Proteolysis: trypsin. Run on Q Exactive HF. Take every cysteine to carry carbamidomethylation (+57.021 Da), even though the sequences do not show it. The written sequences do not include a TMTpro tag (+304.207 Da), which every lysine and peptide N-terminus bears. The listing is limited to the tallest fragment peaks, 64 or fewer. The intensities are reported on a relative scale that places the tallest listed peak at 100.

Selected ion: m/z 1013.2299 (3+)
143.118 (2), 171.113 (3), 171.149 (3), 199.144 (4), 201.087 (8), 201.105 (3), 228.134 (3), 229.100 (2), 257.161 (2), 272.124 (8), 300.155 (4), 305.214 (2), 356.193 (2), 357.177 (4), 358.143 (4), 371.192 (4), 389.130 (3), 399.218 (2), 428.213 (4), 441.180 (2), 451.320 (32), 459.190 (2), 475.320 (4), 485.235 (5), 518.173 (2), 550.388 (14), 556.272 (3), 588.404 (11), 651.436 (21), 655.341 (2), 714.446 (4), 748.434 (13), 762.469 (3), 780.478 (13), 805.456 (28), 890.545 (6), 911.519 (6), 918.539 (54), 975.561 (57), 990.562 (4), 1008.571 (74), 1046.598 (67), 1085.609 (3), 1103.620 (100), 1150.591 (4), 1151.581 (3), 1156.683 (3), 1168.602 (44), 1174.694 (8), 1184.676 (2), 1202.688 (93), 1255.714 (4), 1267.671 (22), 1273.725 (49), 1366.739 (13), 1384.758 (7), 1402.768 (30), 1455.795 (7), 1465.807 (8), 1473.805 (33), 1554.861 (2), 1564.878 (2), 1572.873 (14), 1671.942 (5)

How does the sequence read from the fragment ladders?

A neutral mass of 3036.668 Da follows from the precursor at m/z 1013.2299 with charge 3+.

The y series goes from the C-terminus, and its starting value is water plus a proton (19.018):
y1 451.320: +432.302 = K(+304.21)
y2 550.388: +99.068 = V
y3 651.436: +101.048 = T
y4 780.478: +129.042 = E
y5 911.519: +131.041 = M
y6 1008.571: +97.052 = P
y7 1168.602: +160.031 = C(+57.02)
y8 1267.671: +99.069 = V
y9 1366.739: +99.068 = V
y10 1465.807: +99.068 = V
y11 1564.878: +99.071 = V
Intact peptide (MH+) less the final y ion: 1472.80 = unidentified residues

b ladder from the N-terminus, baseline proton = 1.007:
b2 475.320: +474.313 = possibly A + V, or G + L/I, after taking off the terminal +304.21
b3 588.404: +113.084 = L/I
b4 748.434: +160.030 = C(+57.02)
b5 805.456: +57.022 = G
b6 918.539: +113.083 = L/I
b7 975.561: +57.022 = G
b8 1046.598: +71.037 = A
b9 1103.620: +57.022 = G
b10 1202.688: +99.068 = V
b11 1273.725: +71.037 = A
b12 1402.768: +129.043 = E
b13 1473.805: +71.037 = A
b14 1572.873: +99.068 = V
b15 1671.942: +99.069 = V

These steps get as far as <gap 474.313>LCGLGAGVAEAVVVVCPMETVK, leaving the gaps open. Leu and Ile weigh the same, so both are written L.

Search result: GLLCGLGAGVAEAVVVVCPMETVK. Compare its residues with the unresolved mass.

(+304.21)-GL weighs 474.313, for the gap of 474.313.
Total: 3036.667 Da calculated, 3036.668 Da from the precursor.

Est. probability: 0.99
Peak identities: 143.118 internal GL-CO, 171.113 internal GL, 171.149 internal VV-CO, 199.144 internal VV, 201.087 internal AE, 201.105 internal PM-CO, 228.134 internal GLG, 229.100 internal PM, 272.124 internal AEA, 300.155 internal VAE, 305.214 whole tag, 357.177 internal GVAE, 358.143 internal PME, 371.192 internal VAEA, 389.130 internal CPM, 451.320 y1, 459.190 internal PMET, 475.320 b2, 518.173 internal CPME, 550.388 y2, 588.404 b3, 651.436 y3, 748.434 b4, 762.469 y4-H2O, 780.478 y4, 805.456 b5, 890.545 a6, 911.519 y5, 918.539 b6, 975.561 b7, 990.562 y6-H2O, 1008.571 y6, 1046.598 b8, 1085.609 b9-H2O, 1103.620 b9, 1150.591 y7-H2O, 1151.581 y7-NH3, 1168.602 y7, 1174.694 a10, 1184.676 b10-H2O, 1202.688 b10, 1255.714 b11-H2O, 1267.671 y8, 1273.725 b11, 1366.739 y9, 1384.758 b12-H2O, 1402.768 b12, 1455.795 b13-H2O, 1465.807 y10, 1473.805 b13, 1554.861 b14-H2O, 1564.878 y11, 1572.873 b14, 1671.942 b15